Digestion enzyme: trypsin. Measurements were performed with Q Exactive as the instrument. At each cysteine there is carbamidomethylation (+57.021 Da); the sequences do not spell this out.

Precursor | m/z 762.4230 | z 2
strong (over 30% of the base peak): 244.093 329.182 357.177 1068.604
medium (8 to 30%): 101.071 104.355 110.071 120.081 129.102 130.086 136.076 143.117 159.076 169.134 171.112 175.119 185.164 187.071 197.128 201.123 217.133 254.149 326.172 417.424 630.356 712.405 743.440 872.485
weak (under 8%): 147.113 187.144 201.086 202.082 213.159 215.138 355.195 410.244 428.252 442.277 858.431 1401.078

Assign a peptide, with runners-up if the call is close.
DAGLVPVELSTPVAR - high, 99%

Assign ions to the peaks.
y1 (175.119), y4 (442.277), y6 (630.356), y7 (743.440), y8 (872.485), y10 (1068.604), b2 (187.071), b3 (244.093), b4 (357.177), a2 (159.076), a4 (329.182), internal GL-CO (143.117), internal VP-CO (169.134), internal GL (171.112), internal LV-CO (185.164), internal VP (197.128), internal LS (201.123), internal LV (213.159), internal PVE (326.172)

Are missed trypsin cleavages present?
No missed cleavages.